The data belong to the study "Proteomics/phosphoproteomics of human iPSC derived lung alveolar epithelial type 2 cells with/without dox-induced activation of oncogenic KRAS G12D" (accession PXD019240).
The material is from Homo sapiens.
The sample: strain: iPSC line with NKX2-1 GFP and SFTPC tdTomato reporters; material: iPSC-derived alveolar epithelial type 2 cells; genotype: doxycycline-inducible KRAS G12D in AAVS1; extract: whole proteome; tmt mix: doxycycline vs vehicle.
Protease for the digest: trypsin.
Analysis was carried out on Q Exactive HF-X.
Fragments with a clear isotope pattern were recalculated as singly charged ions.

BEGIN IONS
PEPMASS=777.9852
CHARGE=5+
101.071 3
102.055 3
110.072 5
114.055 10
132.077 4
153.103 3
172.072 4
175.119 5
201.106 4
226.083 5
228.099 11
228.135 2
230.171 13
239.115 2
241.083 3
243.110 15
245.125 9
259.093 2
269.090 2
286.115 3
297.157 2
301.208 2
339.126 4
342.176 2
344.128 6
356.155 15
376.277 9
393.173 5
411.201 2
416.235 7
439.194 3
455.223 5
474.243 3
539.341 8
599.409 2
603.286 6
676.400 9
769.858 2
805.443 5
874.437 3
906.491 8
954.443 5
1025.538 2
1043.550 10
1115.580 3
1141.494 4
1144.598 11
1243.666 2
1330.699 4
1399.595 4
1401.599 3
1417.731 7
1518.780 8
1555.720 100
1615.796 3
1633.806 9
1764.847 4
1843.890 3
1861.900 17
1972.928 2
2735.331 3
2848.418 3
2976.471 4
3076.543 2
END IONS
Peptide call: [+42.0106]-ANQVNGNAVQLK[+229.1629]EEEEPMDTSSVTHTEHYK[+229.1629]
Certainty: 0.99
Other contenders: none close
Mods: acetylation on the N-terminus, a TMT 6/10/11-plex tag on K12 and a TMT 6/10/11-plex tag on K30
Elemental formula: C159[13C]8H263N43[15N]2O59S
Calculated mass: 3884.8893 Da
Matched intensity: 56%
Protein: Heterogeneous nuclear ribonucleoprotein R (HNRNPR, O43390)
Organism: Homo sapiens
Measured neutral mass: 3884.890 Da
Residues whose order the peaks leave open: N5-V9, K12-E16
Annotated peaks: y1 at 376.277 | y2 at 539.341 | y3 at 676.400 | y4 at 805.443 | y5 at 906.491 | y6 at 1043.550 | y7 at 1144.598 | y8 at 1243.666 | y9 at 1330.699 | y10 at 1417.731 | y11 at 1518.780 | y12 at 1633.806 | y13 at 1764.847 | y14 at 1861.900 | y19 at 2735.331 | y20 at 2848.418 | y21 at 2976.471 | b1 at 114.055 | b2 at 228.099 | b3 at 356.155 | b4 at 455.223 | y6-H2O at 1025.538 | y12-H2O at 1615.796 | y14-H2O at 1843.890 | y15-H2O at 1972.928 | internal NG at 172.072 | internal QV at 228.135 | internal TH at 239.115 | internal EE-H2O at 241.083 | internal NQ at 243.110 | internal EE at 259.093 | internal NGN at 286.115 | internal NQV at 342.176 | internal PMD at 344.128 | internal QLK[+229.1629] at 599.409 | immonium Q at 101.071 | immonium E at 102.055 | immonium H at 110.072 | tag ion at 230.171